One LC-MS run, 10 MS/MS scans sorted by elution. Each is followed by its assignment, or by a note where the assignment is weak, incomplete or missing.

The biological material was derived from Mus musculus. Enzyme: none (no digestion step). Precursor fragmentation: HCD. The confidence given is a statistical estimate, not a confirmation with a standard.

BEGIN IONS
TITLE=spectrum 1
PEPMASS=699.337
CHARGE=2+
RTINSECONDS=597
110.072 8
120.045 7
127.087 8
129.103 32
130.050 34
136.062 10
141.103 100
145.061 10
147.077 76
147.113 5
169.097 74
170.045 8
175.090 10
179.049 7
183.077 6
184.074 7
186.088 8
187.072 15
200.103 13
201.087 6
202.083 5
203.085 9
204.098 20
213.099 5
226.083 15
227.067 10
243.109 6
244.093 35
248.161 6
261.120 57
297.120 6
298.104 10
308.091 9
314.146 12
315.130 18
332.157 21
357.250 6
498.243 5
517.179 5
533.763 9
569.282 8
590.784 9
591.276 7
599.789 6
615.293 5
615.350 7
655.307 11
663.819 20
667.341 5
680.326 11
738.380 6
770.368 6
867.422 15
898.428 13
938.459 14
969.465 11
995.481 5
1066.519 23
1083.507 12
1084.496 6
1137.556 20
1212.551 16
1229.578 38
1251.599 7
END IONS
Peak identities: 130.050 y1-NH3, 141.103 a2, 145.061 internal GS, 147.077 y1, 169.097 b2, 183.077 internal EA-H2O, 186.088 internal AN, 200.103 internal AQ, 201.087 internal EA, 243.109 y2-H2O, 244.093 y2-NH3, 261.120 y2, 314.146 y3-H2O, 315.130 y3-NH3, 332.157 y3, 533.763 b11 2+, 569.282 b12 2+, 615.293 y12 2+, 655.307 y13-NH3 2+, 663.819 y13 2+, 667.341 b7, 738.380 b8, 867.422 b9, 938.459 b10, 1066.519 b11, 1137.556 b12, 1212.551 y12-NH3, 1229.578 y12, 1251.599 b13
Candidate sequences:
#1 APPGSKEAEAQANQ (99%)
Modified residues: none
Monoisotopic mass: 1396.6583 Da
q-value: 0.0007
Precursor neutral mass: 1396.659 Da
Order not fixed by the main ion series: P3-E7

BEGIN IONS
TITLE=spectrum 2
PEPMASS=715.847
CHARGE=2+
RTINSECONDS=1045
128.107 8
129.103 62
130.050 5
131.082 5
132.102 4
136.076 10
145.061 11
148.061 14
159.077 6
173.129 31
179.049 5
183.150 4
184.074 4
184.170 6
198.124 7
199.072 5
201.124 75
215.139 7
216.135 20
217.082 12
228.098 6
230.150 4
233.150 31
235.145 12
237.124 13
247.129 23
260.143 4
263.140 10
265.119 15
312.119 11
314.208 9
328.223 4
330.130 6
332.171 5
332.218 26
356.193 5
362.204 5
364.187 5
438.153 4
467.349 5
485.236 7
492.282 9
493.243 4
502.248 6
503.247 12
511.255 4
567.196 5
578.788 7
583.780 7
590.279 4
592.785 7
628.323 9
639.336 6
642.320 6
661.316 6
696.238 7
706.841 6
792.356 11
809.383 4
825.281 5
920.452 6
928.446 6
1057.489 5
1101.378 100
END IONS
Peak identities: 130.050 y1-H2O, 131.082 a2, 136.076 imm. Y, 148.061 y1, 159.077 b2, 228.098 b3-H2O, 247.129 y2, 356.193 b4-H2O, 364.187 internal TYV, 485.236 b5-H2O, 492.282 internal KTYV, 502.248 b10-H2O 2+, 503.247 b5, 511.255 b10 2+, 583.780 b11-H2O 2+, 590.279 b6, 592.785 b11 2+, 639.336 y5, 642.320 b12 2+, 661.316 b7, 706.841 parent-H2O 2+, 792.356 b8, 920.452 b9, 928.446 y8, 1057.489 y9
Candidate sequences:
#1 GTSKESAMKTYVE (99%)
Modified residues: none
Monoisotopic mass: 1429.6759 Da
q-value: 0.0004
Precursor neutral mass: 1429.679 Da
Order not fixed by the main ion series: G1-T2, S3-K4

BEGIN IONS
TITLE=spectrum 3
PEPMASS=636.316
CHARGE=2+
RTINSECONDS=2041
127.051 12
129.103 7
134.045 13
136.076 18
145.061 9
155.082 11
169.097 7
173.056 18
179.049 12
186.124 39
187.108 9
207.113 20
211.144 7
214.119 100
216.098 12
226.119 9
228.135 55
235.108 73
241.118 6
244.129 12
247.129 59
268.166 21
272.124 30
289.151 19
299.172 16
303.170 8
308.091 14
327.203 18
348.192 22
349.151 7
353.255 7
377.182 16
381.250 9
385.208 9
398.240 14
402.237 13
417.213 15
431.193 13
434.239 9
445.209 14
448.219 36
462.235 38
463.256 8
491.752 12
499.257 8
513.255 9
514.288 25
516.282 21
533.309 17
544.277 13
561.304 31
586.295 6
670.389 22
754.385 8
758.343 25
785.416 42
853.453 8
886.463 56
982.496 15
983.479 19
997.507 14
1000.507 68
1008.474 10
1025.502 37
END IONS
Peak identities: 134.045 y1, 145.061 a2, 173.056 b2, 244.129 a3, 247.129 y2, 268.166 internal PGL, 272.124 b3, 381.250 internal PGLL, 491.752 y9-H2O 2+, 513.255 b10 2+, 514.288 y5, 670.389 y6, 758.343 b7, 785.416 y7, 886.463 y8, 982.496 y9-H2O, 983.479 y9-NH3, 997.507 a10, 1000.507 y9, 1008.474 b10-NH3, 1025.502 b10
Candidate sequences:
#1 GDVNTDRPGLLD (99%)
Modified residues: none
Monoisotopic mass: 1270.6153 Da
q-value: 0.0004
Precursor neutral mass: 1270.617 Da
Order not fixed by the main ion series: G1-D2, P8-L10

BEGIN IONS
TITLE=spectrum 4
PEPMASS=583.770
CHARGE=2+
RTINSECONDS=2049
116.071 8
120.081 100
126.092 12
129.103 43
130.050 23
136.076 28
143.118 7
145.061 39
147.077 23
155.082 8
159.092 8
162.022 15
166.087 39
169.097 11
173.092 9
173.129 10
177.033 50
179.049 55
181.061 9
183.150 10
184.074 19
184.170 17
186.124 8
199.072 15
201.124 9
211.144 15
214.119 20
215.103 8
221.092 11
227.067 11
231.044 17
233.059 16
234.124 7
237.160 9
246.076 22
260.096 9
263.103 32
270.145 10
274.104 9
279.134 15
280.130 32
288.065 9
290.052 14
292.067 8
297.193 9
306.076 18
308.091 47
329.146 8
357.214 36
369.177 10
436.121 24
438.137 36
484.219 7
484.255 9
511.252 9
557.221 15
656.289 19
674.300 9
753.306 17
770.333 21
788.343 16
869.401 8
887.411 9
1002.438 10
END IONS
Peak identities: 120.081 imm. F, 166.087 y1, 227.067 b2-H2O, 263.103 y2-NH3, 280.130 y2, 329.146 internal DVN, 557.221 b5-H2O, 656.289 b6-H2O, 674.300 b6, 770.333 b7-H2O, 788.343 b7, 869.401 b8-H2O, 887.411 b8
Candidate sequences:
#1 EDSKDVNVNF (90%)
Modified residues: none
Monoisotopic mass: 1165.5251 Da
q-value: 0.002
Precursor neutral mass: 1165.525 Da
Order not fixed by the main ion series: E1-V6

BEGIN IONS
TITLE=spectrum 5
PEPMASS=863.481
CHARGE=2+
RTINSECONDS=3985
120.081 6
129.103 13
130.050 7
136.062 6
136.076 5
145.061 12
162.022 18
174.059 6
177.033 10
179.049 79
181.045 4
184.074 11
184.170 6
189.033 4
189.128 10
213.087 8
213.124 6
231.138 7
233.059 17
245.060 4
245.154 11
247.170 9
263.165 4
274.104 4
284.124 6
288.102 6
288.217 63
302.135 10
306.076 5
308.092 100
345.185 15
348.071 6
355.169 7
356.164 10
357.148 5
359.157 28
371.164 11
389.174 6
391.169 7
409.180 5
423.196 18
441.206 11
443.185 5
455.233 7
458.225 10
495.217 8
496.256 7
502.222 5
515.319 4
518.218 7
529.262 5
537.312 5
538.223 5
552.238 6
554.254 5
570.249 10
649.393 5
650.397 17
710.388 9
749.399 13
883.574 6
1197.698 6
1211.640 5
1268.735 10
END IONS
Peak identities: 130.050 b1, 213.087 b2-H2O, 284.124 b3-H2O, 302.135 b3, 359.157 b4, 458.225 b5, 515.319 y5, 529.262 b6, 883.574 y8, 1197.698 y11, 1211.640 b12, 1268.735 y12
Candidate sequences:
#1 (ac)-STAGVAAQDIRVPLKTG (90%)
Modified residues: acetylation on the N-terminus
Monoisotopic mass: 1724.9421 Da
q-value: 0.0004
Precursor neutral mass: 1724.947 Da
Order not fixed by the main ion series: T2-A3, A7-D9, I10-V12, P13-G17

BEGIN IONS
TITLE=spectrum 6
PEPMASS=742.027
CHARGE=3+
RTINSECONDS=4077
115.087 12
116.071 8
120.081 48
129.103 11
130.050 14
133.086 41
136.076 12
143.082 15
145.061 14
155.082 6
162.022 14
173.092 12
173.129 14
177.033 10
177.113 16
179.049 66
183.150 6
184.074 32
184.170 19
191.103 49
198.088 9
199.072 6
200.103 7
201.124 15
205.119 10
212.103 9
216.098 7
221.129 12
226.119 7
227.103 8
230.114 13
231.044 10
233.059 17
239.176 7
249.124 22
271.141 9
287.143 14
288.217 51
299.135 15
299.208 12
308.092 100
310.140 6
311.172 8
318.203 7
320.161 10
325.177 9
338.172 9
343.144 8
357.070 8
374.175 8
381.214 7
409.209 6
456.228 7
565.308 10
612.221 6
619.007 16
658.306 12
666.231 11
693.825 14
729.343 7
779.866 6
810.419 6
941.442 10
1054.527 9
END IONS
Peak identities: 115.087 a2, 120.081 imm. F, 136.076 imm. Y, 143.082 b2, 173.092 y2-H2O, 191.103 y2, 198.088 internal SGA-H2O, 200.103 internal GAA, 216.098 internal SGA, 271.141 b3, 320.161 y3-H2O, 338.172 y3, 658.306 b14 2+, 693.825 b15 2+, 729.343 b16 2+, 779.866 b17 2+
Candidate sequences:
#1 AAQGQYVHTGSSGAAATQSLFTA (90%)
Modified residues: none
Monoisotopic mass: 2223.0556 Da
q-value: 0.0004
Precursor neutral mass: 2223.059 Da
Order not fixed by the main ion series: G4-A14, Q18-L20, T22-A23

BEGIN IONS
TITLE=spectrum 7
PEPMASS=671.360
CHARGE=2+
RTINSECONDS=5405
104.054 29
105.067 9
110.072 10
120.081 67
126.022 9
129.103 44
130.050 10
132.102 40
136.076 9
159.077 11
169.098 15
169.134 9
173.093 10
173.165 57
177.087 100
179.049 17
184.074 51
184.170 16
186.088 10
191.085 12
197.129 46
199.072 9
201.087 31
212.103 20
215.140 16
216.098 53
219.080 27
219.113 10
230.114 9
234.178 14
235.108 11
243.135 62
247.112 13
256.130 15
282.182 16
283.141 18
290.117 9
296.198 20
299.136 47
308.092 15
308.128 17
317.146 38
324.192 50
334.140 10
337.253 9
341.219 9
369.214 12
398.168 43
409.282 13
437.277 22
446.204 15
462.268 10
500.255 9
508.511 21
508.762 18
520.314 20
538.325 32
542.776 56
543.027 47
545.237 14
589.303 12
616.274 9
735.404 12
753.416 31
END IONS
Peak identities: 104.054 imm. M, 159.077 y2-H2O, 177.087 y2, 197.129 a2, 256.130 internal SPA, 282.182 internal PAI, 290.117 y3-H2O, 296.198 a3, 299.136 internal TQS-H2O, 308.128 y3, 317.146 internal TQS, 324.192 b3, 369.214 internal SPAI, 409.282 a4, 437.277 b4, 500.255 internal PAIMS, 520.314 b5-H2O, 538.325 b5, 589.303 y6, 735.404 b7-H2O, 753.416 b7
Candidate sequences:
#1 (pyro)-QIVLTQSPAIMSA (50%)
#2 (pyro)-QIVLTQSPALMSA (50%)
Precursor neutral mass: 1340.705 Da

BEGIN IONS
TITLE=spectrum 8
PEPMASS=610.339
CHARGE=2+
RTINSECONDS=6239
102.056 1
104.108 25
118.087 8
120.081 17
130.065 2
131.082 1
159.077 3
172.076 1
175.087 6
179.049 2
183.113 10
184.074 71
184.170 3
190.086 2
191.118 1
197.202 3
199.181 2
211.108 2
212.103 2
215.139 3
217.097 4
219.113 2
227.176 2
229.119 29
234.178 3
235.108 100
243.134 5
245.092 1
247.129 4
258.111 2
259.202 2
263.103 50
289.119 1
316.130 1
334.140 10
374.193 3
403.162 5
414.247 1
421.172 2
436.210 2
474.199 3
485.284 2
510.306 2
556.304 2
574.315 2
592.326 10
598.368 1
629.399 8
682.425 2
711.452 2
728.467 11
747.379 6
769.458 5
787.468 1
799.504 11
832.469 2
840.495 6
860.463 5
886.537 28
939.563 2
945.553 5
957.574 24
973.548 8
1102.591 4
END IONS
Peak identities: 102.056 imm. E, 118.087 y1, 120.081 imm. F, 131.082 internal AS-CO, 159.077 internal AS, 191.118 internal FA-CO, 199.181 internal IL-CO, 215.139 internal LE-CO, 219.113 internal FA, 227.176 internal IL, 229.119 y2-H2O, 235.108 a2, 243.134 internal LE, 245.092 b2-H2O, 247.129 y2, 263.103 b2, 316.130 b3-H2O, 334.140 b3, 374.193 b7 2+, 403.162 b4-H2O, 414.247 internal SAVR, 421.172 b4, 474.199 b5-H2O, 629.399 y5, 728.467 y6, 747.379 b7, 799.504 y7, 832.469 a8, 860.463 b8, 886.537 y8, 939.563 y9-H2O, 945.553 a9, 957.574 y9, 973.548 b9, 1102.591 b10
Candidate sequences:
#1 DFASAVRILEV (99%)
Modified residues: none
Monoisotopic mass: 1218.6608 Da
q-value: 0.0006
Precursor neutral mass: 1218.663 Da
Order not fixed by the main ion series: D1-F2

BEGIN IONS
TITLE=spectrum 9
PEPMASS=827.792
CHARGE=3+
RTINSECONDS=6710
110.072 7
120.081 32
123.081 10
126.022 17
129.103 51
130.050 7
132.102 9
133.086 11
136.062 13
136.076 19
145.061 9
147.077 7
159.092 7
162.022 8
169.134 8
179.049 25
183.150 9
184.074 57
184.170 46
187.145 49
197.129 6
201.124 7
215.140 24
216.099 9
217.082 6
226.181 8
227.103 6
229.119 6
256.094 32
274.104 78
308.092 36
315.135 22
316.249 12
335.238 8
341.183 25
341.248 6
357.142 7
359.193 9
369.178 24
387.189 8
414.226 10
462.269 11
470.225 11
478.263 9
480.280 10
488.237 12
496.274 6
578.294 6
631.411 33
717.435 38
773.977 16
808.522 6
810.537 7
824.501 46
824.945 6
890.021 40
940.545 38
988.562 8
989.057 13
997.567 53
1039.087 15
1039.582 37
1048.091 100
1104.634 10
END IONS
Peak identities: 132.102 y1, 136.076 imm. Y, 145.061 a2, 187.145 internal TI-CO, 197.129 internal TI-H2O, 201.124 internal DI-CO, 215.140 internal TI, 216.099 internal TN, 217.082 internal DT, 229.119 internal DI, 256.094 b3-H2O, 274.104 b3, 359.193 a4, 369.178 b4-H2O, 387.189 b4, 470.225 b5-H2O, 488.237 b5, 631.411 y10 2+, 717.435 y12 2+, 773.977 y13 2+, 824.501 y14 2+, 890.021 y15 2+, 940.545 y16 2+, 988.562 y17-H2O 2+, 989.057 y17-NH3 2+, 997.567 y17 2+, 1039.087 y18-H2O 2+, 1039.582 y18-NH3 2+, 1048.091 y18 2+, 1104.634 y19 2+
Candidate sequences:
#1 GDTITNTMTLGDIVYKRVSKRI (90%)
Modified residues: none
Monoisotopic mass: 2480.3421 Da
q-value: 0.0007
Precursor neutral mass: 2480.354 Da
Order not fixed by the main ion series: G1-T3, G11-D12, I13-R21

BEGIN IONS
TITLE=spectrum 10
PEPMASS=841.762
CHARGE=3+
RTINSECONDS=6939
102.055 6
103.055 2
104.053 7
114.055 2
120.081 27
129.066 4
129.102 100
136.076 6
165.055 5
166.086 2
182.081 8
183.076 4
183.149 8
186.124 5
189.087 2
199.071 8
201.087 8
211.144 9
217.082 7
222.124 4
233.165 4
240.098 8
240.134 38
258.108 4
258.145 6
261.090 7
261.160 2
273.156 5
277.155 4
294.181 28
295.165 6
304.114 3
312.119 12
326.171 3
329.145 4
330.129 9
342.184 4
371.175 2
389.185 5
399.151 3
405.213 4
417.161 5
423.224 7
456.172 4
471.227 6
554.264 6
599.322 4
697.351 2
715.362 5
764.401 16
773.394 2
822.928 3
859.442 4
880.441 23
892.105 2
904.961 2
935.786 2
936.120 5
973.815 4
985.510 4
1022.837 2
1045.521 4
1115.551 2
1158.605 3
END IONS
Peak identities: 102.055 imm. E, 104.053 imm. M, 114.055 b1, 120.081 imm. F, 166.086 y1, 183.076 b2-H2O, 201.087 b2, 273.156 internal SGK, 277.155 y2-NH3, 294.181 y2, 304.114 internal SES, 312.119 b3-H2O, 326.171 internal DPI, 330.129 b3, 342.184 internal PIM, 371.175 internal MEK-H2O, 389.185 internal MEK, 399.151 b4-H2O, 405.213 y3-H2O, 417.161 b4, 423.224 y3, 456.172 b5-H2O, 471.227 internal PIME, 554.264 y4, 599.322 internal PIMEK, 697.351 b7-H2O, 715.362 b7, 764.401 y6, 773.394 b15 2+, 822.928 b16 2+, 880.441 b17 2+, 904.961 y16 2+, 985.510 b19 2+, 1115.551 b21 2+
Candidate sequences:
#1 (ac)-ASESGKLWGGRFVGAVDPIMEKF (99%)
Modified residues: acetylation on the N-terminus
Monoisotopic mass: 2522.2628 Da
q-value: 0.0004
Precursor neutral mass: 2522.264 Da
Order not fixed by the main ion series: G5-L7, W8-A15, P18-I19